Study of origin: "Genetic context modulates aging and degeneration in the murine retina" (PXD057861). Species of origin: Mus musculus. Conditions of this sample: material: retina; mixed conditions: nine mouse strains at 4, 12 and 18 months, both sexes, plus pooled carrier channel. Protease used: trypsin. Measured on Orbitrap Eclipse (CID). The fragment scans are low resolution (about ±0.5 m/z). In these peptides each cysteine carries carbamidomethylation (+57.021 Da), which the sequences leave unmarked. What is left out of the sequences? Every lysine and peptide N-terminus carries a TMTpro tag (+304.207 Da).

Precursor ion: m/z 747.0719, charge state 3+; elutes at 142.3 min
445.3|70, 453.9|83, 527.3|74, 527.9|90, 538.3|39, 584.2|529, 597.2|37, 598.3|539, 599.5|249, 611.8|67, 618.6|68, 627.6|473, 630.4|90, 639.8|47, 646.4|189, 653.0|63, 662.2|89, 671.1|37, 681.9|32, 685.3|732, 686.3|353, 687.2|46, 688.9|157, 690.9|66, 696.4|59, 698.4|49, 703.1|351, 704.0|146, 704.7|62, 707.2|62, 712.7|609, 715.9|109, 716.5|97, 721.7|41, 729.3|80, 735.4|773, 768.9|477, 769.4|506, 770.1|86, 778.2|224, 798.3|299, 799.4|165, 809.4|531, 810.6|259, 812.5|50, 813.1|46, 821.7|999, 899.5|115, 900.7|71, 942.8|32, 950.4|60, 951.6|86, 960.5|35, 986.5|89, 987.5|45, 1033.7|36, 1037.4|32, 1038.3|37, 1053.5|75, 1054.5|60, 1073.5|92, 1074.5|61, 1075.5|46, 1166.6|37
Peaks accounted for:
453.9,b5 2+
598.3,y4
599.5,y4 isotope
627.6,b8 2+
685.3,y5
686.3,y5 isotope
696.4,b3
712.7,b10-H2O 2+
715.9,y12 2+
768.9,b11-H2O 2+
778.2,b11 2+
798.3,y6
799.4,y6 isotope
809.4,b4
810.6,b4 isotope
812.5,b12-H2O 2+
821.7,b12 2+
899.5,y7
951.6,b14 2+
986.5,y8
987.5,y8 isotope
1053.5,b6
1054.5,b6 isotope
1073.5,y9
1074.5,y9 isotope
1166.6,b7
Top hit: YDLLPFLSSTISPYYR
Probability correct: 0.99
Mods: only the fixed ones | Elemental formula: C101[13C]7H160N20[15N]2O29 | Monoisotopic mass: 2238.1897 Da | Precursor error: +1.9 ppm | Explained intensity: 61% | Bonds covered: 11 of 15 | Order not fixed by the main ion series: Y1-L3, P13-Y14, Y15-R16